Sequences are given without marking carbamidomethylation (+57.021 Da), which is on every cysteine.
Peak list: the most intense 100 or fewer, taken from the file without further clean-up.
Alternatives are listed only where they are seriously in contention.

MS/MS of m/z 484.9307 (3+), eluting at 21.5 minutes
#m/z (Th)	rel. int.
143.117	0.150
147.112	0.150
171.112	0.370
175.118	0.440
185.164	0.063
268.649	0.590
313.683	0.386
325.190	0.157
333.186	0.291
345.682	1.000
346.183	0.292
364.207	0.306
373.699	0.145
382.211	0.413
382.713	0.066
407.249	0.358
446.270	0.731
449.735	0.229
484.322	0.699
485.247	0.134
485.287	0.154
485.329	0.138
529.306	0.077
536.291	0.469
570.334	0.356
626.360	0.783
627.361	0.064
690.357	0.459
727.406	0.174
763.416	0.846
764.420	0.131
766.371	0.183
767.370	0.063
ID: RLHELNPM[Oxidation]LGTR - near certain
Mods: oxidation on M8; Precursor error: +2.4 ppm; Explained intensity: 76%; Backbone bonds with an ion: 7 of 11; Observed mass: 1451.770 Da; Order not fixed by the main ion series: R1-H3, P7-M8, G10-T11
Annotation:
345.682 → y6++
763.416 → b6+
626.360 → y6-CH4SO+
446.270 → y4+
268.649 → b4++
536.291 → b4+
690.357 → y6+
175.118 → y1+
382.211 → b6++
313.683 → y6-CH4SO++
171.112 → LG internal
407.249 → b3+
346.183 → y6++ isotope
333.186 → y3+
325.190 → b5++
143.117 → LG-CO internal
373.699 → b6-NH3++
764.420 → b6+ isotope
529.306 → y5-CH4SO+
382.713 → b6++ isotope
627.361 → y6-CH4SO+ isotope

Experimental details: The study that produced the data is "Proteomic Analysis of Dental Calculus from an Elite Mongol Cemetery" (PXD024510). Sample conditions: organism: Homo sapiens; material: dental calculus (archaeological); extract: SP3 protein extraction, trypsin digest. Cleavage enzyme: trypsin. These spectra were measured on Q Exactive.